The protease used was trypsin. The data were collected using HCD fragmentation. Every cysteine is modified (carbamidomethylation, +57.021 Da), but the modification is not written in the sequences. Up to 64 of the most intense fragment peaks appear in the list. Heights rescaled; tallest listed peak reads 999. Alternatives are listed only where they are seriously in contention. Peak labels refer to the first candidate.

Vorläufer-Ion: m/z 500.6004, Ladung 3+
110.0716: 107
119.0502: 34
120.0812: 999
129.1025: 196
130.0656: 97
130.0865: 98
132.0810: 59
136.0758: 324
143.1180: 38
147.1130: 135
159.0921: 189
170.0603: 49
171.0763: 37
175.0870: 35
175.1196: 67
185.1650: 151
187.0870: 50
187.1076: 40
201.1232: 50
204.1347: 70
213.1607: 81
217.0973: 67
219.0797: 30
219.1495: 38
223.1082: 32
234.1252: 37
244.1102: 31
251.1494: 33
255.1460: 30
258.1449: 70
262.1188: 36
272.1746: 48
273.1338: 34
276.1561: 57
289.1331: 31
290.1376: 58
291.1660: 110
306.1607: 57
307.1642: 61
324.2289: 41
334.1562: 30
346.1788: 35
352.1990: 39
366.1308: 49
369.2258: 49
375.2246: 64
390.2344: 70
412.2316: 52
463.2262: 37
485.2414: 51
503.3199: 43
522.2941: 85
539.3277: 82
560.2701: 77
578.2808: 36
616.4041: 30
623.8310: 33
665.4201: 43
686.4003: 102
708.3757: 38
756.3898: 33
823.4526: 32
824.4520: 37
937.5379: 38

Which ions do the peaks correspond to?
120.0812 = Imm-F | 129.1025 = y1-H2O+ | 130.0865 = y1-NH3+ | 136.0758 = Imm-Y | 147.1130 = y1+ | 159.0921 = Imm-W | 185.1650 = a2+ | 213.1607 = b2+ | 258.1449 = y2-H2O+ | 276.1561 = y2+ | 306.1607 = WF-CO internal | 334.1562 = WF internal | 346.1788 = y5-NH3++ | 366.1308 = YSD internal | 375.2246 = y3+ | 522.2941 = y4+ | 560.2701 = b5-H2O+ | 578.2808 = b5+ | 708.3757 = y5+

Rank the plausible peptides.
1) IVYSDLTWFVEK - 99%

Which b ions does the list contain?
b2 and b5.

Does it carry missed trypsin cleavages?
Missed sites: 0.

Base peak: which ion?
m/z 120.0812 is Imm-F: the immonium ion of phenylalanine.